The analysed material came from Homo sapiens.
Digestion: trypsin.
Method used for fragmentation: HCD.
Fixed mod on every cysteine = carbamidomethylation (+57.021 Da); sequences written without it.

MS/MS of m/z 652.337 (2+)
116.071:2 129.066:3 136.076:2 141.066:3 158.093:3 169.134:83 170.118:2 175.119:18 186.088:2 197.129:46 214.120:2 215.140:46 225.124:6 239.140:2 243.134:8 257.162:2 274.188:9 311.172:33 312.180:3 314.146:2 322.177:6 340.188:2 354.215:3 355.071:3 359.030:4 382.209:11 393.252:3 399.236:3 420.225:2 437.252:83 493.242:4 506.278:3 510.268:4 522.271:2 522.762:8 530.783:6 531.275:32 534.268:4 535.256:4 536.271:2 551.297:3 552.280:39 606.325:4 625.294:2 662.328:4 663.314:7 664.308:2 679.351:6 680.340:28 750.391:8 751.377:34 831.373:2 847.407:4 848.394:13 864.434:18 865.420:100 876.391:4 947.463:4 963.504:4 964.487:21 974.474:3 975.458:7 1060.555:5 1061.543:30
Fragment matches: 865.420 = y7, 437.252 = y3, 169.134 = int. PV-CO, 197.129 = int. PV, 215.140 = a2, 552.280 = y4, 751.377 = y6, 311.172 = int. PVN, 531.275 = y9++, 1061.543 = y9, 680.340 = y5, 964.487 = y8, 175.119 = y1, 848.394 = y7-NH3, 382.209 = int. PVNA, 274.188 = y2, 522.762 = y9-NH3++, 243.134 = b2, 663.314 = y5-NH3, 322.177 = b3-H2O, 225.124 = b2-H2O, 535.256 = y4-NH3, 510.268 = int. PVNAQ, 606.325 = b6-H2O, 534.268 = y4-H2O, 947.463 = y8-NH3, 158.093 = y1-NH3, 314.146 = int. NAQ, 186.088 = int. NA, 420.225 = y3-NH3, 340.188 = b3, 625.294 = int. PVNAQN[+0.9840], 214.120 = int. VN, 257.162 = y2-NH3, 136.076 = imm(Y), 536.271 = b5-NH3
Putative peptide: ELPVNAQN[+0.9840]YVR (0.98)
Calculated monoisotopic mass: 1302.6568 Da
Cleavages seen: 9 of 10
Species: Homo sapiens
Order not shown by the fragments: E1-L2